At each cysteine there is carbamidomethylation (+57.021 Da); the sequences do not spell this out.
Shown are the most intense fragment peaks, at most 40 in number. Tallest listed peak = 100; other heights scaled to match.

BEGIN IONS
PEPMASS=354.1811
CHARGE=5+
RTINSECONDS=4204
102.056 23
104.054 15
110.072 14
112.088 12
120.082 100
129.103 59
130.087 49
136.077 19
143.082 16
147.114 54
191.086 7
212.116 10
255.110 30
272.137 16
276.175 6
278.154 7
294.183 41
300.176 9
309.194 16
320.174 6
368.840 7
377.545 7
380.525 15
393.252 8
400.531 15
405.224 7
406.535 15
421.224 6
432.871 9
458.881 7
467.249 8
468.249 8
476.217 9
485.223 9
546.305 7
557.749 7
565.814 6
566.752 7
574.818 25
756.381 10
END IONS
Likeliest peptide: DRESMGHRYIEVFK
Confidence in the match: 99%
Competing matches: none found
Modifications: none
Calculated mass: 1765.8570 Da
Mass error: +6.8 ppm
Intensity explained: 75%
Bonds covered: 8 of 13
Protein match: Heterogeneous nuclear ribonucleoprotein F (HNRNPF, P52597)
Protein's organism: Homo sapiens
Measured neutral mass: 1765.869 Da
Peak assignments:
102.06  immonium E
104.05  immonium M
110.07  immonium H
112.09  immonium R-NH3
120.08  immonium F
129.10  y1-H2O
130.09  y1-NH3
136.08  immonium Y
147.11  y1
255.11  b2-NH3
272.14  b2
294.18  y2
320.17  internal RY
393.25  y3
458.88  b11^3+
476.22  b8-H2O^2+
485.22  b8^2+
546.31  y8^2+
557.75  b9-H2O^2+
565.81  y9-H2O^2+
566.75  b9^2+
574.82  y9^2+

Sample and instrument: The sample is from Homo sapiens. Recorded for this sample: method: Q Exactive, LC-MS/MS. The digesting enzyme was trypsin. Peptide fragmentation: HCD.